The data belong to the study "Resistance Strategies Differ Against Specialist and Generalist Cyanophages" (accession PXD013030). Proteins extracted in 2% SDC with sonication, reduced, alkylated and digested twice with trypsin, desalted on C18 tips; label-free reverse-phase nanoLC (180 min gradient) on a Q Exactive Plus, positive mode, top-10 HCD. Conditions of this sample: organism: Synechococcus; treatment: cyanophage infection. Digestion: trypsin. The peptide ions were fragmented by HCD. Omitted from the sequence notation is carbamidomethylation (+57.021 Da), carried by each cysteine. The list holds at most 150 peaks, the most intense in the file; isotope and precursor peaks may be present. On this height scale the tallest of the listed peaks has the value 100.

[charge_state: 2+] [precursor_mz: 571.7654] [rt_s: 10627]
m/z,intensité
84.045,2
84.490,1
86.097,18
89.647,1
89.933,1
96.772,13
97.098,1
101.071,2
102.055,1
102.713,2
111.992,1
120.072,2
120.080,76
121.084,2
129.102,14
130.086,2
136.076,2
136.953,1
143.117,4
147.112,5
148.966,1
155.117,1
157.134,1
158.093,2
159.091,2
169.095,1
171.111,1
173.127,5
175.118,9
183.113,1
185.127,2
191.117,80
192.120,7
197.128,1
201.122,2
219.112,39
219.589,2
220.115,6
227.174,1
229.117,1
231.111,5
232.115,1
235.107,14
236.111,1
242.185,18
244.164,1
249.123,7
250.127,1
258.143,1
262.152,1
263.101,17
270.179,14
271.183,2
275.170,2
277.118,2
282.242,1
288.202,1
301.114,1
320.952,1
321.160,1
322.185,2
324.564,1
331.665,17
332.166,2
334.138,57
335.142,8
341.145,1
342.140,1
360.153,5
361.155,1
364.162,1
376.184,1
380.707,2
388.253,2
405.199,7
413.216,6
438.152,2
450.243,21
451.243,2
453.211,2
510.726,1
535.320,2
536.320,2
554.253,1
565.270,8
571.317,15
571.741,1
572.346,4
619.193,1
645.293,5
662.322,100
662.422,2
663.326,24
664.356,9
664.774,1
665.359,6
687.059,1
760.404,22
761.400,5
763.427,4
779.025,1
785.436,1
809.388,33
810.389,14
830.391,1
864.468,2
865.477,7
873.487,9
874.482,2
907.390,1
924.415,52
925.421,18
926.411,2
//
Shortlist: {"AFDFPDQFR": "99%"}
Formula: C54H71N13O15
Precursor error: -2.6 ppm
Matched intensity: 69%
Bonds covered: 7 of 8
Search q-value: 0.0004
Ions assigned: y1 at 175.118, y2 at 322.185, y3 at 450.243, y4 at 565.270, y5 at 662.322, y5(2+) at 331.665, y6 at 809.388, y6(2+) at 405.199, y7 at 924.415, b2 at 219.112, b3 at 334.138, y1-17 at 158.093, y5-17 at 645.293, y7-17 at 907.390, a2 at 191.117, internal FD-28 at 235.107, internal FD at 263.101, internal PDQ at 341.145, internal DFP at 360.153, immonium Q-17 at 84.045, immonium Q at 101.071, immonium F at 120.080, immonium F isotope at 121.084, a2 isotope at 192.120, b2 isotope at 220.115, internal FD-28 isotope at 236.111, y5(2+) isotope at 332.166, b3 isotope at 335.142, internal DFP isotope at 361.155, y3 isotope at 451.243, y5 isotope at 663.326, y6 isotope at 810.389, y7 isotope at 925.421